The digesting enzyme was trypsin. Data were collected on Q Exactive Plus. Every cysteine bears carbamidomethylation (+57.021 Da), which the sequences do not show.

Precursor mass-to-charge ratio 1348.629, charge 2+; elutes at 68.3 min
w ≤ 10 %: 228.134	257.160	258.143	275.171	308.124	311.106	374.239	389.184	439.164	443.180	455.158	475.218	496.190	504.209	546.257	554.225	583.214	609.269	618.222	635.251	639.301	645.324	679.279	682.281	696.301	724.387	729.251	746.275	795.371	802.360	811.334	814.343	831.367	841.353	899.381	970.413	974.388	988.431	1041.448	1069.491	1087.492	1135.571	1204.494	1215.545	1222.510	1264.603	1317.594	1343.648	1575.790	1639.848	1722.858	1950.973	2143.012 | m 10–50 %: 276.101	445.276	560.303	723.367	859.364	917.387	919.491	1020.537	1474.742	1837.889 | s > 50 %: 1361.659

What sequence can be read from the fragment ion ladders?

Precursor m/z 1348.629 at 2+ works out to 2695.243 Da neutral mass.

y series, C-terminal residue first, counted from water plus a proton (19.018):
y2 275.171: +256.153 = a gap consistent with K + Q
y3 374.239: +99.068 = V
y4 445.276: +71.037 = A
y5 560.303: +115.027 = D
y6 723.367: +163.064 = Y
y8 919.491: +196.124 = a gap consistent with P + V
y9 1020.537: +101.046 = T
y10 1135.571: +115.034 = D
y11 1264.603: +129.032 = E
y12 1361.659: +97.056 = P
y13 1474.742: +113.083 = L/I
y14 1575.790: +101.048 = T
y15 1722.858: +147.068 = F
y16 1837.889: +115.031 = D
y17 1950.973: +113.084 = L/I
Whole peptide (MH+) minus the last y ion: 745.28 = a gap of unknown composition

Stepping through the b ions from the N-terminus, beginning from a proton (1.007):
b? 308.124: +307.117 = a gap consistent with C(+57.02) + F
b? 618.222: +310.098 = a gap consistent with M(+15.99) + Y
b? 746.275: +128.053 = Q
b? 859.364: +113.089 = L/I
b? 974.388: +115.024 = D
b? 1222.510: +248.122 = a gap consistent with F + T

From these steps alone: [gap 307.117][gap 310.098]QLDFTLPEDT[gap 196.124]YDAV[gap 256.153]. Read L as L or I.

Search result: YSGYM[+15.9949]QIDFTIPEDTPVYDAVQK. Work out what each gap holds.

Gap 307.117 -> YSG (307.117)
Gap 310.098 -> YM[+15.9949] (310.099)
Gap 196.124 -> PV (196.121)
Gap 256.153 -> QK (256.154)
Its calculated mass is 2695.236 Da, and the precursor gives 2695.243.

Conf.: 98%
Assigned peaks: 275.171 -> y2+; 374.239 -> y3+; 445.276 -> y4+; 560.303 -> y5+; 723.367 -> y6+; 919.491 -> y8+; 1020.537 -> y9+; 1135.571 -> y10+; 1264.603 -> y11+; 1361.659 -> y12+; 1474.742 -> y13+; 1575.790 -> y14+; 1722.858 -> y15+; 1837.889 -> y16+; 1950.973 -> y17+; 308.124 -> b3+; 618.222 -> b5+; 746.275 -> b6+; 859.364 -> b7+; 974.388 -> b8+; 1222.510 -> b10+; 257.160 -> y2-H2O+; 258.143 -> y2-NH3+; 1343.648 -> y12-H2O+; 554.225 -> b5-CH4SO+; 682.281 -> b6-CH4SO+; 729.251 -> b6-NH3+; 795.371 -> b7-CH4SO+; 841.353 -> b7-H2O+; 1204.494 -> b10-H2O+; 831.367 -> a7+; 228.134 -> int(VQ); 276.101 -> int(M[+15.9949]Q); 311.106 -> int(YM[+15.9949]); 389.184 -> int(M[+15.9949]QI); 439.164 -> int(YM[+15.9949]Q); 443.180 -> int(PEDT); 455.158 -> int(SGYM[+15.9949]); 475.218 -> int(PVYD); 504.209 -> int(M[+15.9949]QID); 546.257 -> int(PVYDA); 639.301 -> int(PEDTPV); 645.324 -> int(PVYDAV)